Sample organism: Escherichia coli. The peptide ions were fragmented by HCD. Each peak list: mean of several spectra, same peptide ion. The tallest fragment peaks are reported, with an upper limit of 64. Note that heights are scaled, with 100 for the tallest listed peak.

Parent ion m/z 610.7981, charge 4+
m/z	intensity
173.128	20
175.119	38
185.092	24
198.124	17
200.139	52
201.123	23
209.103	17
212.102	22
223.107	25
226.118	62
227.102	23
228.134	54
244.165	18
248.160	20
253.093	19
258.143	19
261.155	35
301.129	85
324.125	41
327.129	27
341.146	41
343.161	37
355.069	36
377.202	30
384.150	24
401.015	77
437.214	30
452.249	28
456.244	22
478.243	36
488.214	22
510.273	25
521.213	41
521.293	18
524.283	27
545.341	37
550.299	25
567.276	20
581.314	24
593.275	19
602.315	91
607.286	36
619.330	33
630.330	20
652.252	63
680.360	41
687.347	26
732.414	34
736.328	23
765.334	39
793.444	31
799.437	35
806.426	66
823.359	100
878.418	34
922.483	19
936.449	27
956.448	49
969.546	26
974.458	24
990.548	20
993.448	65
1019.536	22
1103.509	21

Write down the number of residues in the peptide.
It contains 22 residues.

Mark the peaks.
y1 +R = 175.119 | y4 +AMT = 478.243 | y5 +E = 607.286 | y6 +E = 736.328 | y7 +S = 823.359 | y8 +L = 936.449 | b4 = 521.293 | b9 = 990.548 | b10^2 +G = 524.283 | b12^2 +PD = 630.330 | b13^2 +N = 687.347

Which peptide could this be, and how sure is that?
QRVHLADGLGPDNMLSEEAMTR
Confidence in the match: 99%

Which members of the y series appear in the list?
y1, y4, y5, y6, y7 and y8.